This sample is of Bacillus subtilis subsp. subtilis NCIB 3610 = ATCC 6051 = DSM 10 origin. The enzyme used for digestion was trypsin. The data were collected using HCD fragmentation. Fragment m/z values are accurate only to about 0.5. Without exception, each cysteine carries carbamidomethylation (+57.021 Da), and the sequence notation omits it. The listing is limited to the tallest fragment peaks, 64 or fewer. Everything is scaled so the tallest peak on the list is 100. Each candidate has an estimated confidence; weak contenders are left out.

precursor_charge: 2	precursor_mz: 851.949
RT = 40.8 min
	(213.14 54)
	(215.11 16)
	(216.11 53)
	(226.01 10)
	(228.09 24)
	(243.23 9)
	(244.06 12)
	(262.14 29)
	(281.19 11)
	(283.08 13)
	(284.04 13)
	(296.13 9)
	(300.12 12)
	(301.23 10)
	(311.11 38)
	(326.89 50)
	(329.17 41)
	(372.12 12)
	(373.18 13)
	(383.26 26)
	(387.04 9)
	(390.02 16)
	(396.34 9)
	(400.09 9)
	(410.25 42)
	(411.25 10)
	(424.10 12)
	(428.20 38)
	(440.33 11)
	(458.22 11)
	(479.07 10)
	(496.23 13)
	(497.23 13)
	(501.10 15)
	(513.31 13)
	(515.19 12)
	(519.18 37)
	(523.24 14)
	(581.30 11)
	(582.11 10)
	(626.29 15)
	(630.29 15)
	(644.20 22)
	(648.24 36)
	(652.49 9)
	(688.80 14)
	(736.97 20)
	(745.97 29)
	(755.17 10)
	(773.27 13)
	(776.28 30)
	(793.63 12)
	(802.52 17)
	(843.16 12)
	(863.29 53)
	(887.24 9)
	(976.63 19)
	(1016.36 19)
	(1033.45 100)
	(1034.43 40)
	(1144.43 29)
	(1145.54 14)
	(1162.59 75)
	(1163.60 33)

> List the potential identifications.
VLNTLEGLSKEEQDK
Posterior probability: 0.99

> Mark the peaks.
213.14 b2, 244.06 y2-H2O, 262.14 y2, 372.12 y3-H2O, 390.02 y3, 410.25 b4-H2O, 428.20 b4, 513.31 a5, 519.18 y4, 523.24 b5-H2O, 648.24 y5, 688.80 y12++, 745.97 y13++, 776.28 y6, 802.52 y14++, 843.16 parent-H2O++, 863.29 y7, 1033.45 y9, 1034.43 y9 iso1, 1162.59 y10, 1163.60 y10 iso1

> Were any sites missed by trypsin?
Missed cleavages: 1; C-terminal to K10.